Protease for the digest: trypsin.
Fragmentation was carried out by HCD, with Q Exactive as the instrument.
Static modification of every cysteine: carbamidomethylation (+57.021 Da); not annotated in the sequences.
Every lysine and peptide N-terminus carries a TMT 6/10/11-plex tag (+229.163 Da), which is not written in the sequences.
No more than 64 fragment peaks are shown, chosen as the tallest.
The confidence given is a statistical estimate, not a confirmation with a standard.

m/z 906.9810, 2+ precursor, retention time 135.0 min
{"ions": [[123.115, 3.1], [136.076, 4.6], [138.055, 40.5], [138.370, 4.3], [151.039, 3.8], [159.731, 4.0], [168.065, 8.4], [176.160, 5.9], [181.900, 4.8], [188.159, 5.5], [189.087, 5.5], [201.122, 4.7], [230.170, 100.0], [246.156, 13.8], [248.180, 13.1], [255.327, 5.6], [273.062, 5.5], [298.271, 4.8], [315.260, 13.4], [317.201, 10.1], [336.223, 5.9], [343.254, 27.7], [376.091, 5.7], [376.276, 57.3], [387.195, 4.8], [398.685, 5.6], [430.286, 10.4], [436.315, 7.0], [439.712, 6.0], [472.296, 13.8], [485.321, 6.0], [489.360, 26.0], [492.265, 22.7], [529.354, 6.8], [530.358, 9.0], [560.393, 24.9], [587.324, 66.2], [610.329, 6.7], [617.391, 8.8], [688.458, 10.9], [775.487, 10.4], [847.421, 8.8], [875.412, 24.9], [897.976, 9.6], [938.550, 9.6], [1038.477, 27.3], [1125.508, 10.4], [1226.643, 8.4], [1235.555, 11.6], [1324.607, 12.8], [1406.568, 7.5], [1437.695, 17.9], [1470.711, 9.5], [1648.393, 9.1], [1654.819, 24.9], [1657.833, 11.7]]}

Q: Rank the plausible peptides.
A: LEDCQYSQALK, confident

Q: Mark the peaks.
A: 376.28 y1 +K, 489.36 y2 +L, 560.39 y3 +A, 688.46 y4 +Q, 775.49 y5 +S, 938.55 y6 +Y, 1226.64 y8 +CQ, 1470.71 y10 +ED, 343.25 b1 +L, 472.30 b2 +E, 587.32 b3 +D, 875.41 b5 +CQ, 1038.48 b6 +Y, 1125.51 b7 +S, 1324.61 b9 +QA, 1437.70 b10 +L, 1235.56 b8-18, 315.26 a1, 847.42 a5, 897.98 parent-18^2+, 136.08 imm. Y, 230.17 tag ion

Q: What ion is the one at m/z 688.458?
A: Identity of m/z 688.458: y4 - the last 4 residues (QALK), charge 1+.